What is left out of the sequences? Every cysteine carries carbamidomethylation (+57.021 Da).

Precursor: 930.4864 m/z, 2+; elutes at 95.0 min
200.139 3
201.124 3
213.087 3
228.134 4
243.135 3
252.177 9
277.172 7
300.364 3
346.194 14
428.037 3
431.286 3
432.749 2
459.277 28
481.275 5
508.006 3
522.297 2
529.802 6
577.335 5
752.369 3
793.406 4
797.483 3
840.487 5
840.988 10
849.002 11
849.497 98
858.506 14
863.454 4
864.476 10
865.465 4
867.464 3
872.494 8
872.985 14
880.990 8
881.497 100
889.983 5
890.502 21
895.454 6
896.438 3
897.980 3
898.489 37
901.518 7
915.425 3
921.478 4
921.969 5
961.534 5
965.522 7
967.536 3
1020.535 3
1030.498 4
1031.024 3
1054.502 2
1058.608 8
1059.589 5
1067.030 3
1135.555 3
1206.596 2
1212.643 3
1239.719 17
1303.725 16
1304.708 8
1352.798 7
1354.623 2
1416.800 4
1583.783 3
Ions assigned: {"252.177": "y_2 +AR(+6.02)", "965.522": "y_8", "1303.725": "y_11 +PQI", "1416.800": "y_12 +L", "277.172": "b_2 +R(+6.02)N", "895.454": "b_7", "901.518": "y_8-CH4SO", "1239.719": "y_11-CH4SO", "1352.798": "y_12-CH4SO", "346.194": "b_3-H3PO4", "459.277": "b_4-H3PO4", "797.483": "b_7-H3PO4", "881.497": "parent-H3PO4²⁺", "898.489": "parent-CH4SO²⁺", "921.478": "parent-H2O²⁺", "921.969": "parent-NH3²⁺"}
What it could be:
- R(+6.02)NS(+79.97)LPQIPM(+15.99)LNLEAR(+6.02) [more likely than not]
Neutral mass: 1858.958 Da

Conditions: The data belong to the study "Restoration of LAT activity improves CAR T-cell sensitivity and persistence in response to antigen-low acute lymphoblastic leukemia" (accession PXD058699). The sample material stems from Homo sapiens. The peptides come from proteins digested with trypsin. Fragment spectra were generated by HCD and measured on Q Exactive HF-X.